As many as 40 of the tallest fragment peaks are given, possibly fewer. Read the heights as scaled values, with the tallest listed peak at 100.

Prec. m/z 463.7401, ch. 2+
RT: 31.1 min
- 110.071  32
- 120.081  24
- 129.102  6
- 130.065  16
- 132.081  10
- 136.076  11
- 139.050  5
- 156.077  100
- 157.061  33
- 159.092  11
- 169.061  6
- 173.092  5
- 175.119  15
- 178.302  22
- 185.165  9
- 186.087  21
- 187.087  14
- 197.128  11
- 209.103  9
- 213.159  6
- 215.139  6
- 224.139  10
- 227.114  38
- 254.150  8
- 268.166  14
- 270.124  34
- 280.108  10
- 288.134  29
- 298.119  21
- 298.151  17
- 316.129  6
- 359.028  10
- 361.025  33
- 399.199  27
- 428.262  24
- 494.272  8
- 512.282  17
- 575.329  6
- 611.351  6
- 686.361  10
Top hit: EWVLTAAH (confidence 99%)
Modified residues: none
Formula: C43H63N11O12
Precursor error: -0.1 ppm
Share of listed intensity explained: 51%
Bond coverage: 6 of 7
Cleavage: one end was not made by the enzyme
Annotation: {"y1": 156.077, "y2": 227.114, "y3": 298.151, "y4": 399.199, "y5": 512.282, "y6": 611.351, "b2": 316.129, "y2-H2O": 209.103, "y5-H2O": 494.272, "b2-H2O": 298.119, "a2": 288.134, "internal TA": 173.092, "internal VL-CO": 185.165, "internal LT-H2O": 197.128, "internal VL": 213.159, "internal LT": 215.139, "imm. H": 110.071, "imm. W": 159.092}

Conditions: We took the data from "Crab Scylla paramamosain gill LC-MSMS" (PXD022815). Sample species: Scylla paramamosain. Digestion: trypsin. Spectra from Orbitrap Fusion Lumos, fragmentation method HCD.